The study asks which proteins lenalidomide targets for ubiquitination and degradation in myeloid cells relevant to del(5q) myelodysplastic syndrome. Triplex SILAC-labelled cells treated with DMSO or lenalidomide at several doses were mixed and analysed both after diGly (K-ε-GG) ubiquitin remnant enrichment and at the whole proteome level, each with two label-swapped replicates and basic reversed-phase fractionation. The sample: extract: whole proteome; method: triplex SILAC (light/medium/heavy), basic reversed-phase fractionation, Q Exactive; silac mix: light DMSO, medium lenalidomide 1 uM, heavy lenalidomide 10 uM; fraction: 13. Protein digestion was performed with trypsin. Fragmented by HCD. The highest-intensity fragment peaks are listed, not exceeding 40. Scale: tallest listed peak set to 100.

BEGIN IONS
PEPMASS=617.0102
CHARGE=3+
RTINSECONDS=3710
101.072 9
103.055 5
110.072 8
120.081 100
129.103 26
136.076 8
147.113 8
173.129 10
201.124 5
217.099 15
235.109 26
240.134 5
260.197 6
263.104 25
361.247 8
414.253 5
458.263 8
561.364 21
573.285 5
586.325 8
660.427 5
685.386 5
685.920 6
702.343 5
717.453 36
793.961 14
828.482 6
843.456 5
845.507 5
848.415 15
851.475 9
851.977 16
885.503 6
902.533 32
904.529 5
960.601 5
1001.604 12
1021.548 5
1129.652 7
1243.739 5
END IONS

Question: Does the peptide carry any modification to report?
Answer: None to report.

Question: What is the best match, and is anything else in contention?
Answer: FDSEKLQVGQGVSLTLK (very strong, 99%)

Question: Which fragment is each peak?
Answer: 147.113 (y1), 260.197 (y2), 361.247 (y3), 561.364 (y5), 660.427 (y6), 717.453 (y7), 845.507 (y8), 902.533 (y9), 1001.604 (y10), 1129.652 (y11), 685.920 (y13²⁺), 793.961 (y15²⁺), 851.475 (y16²⁺), 263.104 (b2), 848.415 (b7), 129.103 (y1-H2O), 828.482 (y8-NH3), 414.253 (y8-H2O²⁺), 885.503 (y9-NH3), 702.343 (b6-H2O), 235.109 (a2), 173.129 (internal SL-CO), 201.124 (internal SL), 458.263 (internal SEKL), 101.072 (imm(Q)), 120.081 (imm(F)), 851.977 (y16²⁺+i)

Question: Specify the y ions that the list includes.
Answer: y1, y2, y3, y5, y6, y7, y8, y9, y10, y11, y13, y15 and y16.

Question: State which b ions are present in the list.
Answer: b2 and b7.

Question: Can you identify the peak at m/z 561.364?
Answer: The ion y5 accounts for m/z 561.364: the last 5 residues (SLTLK), charge 1+.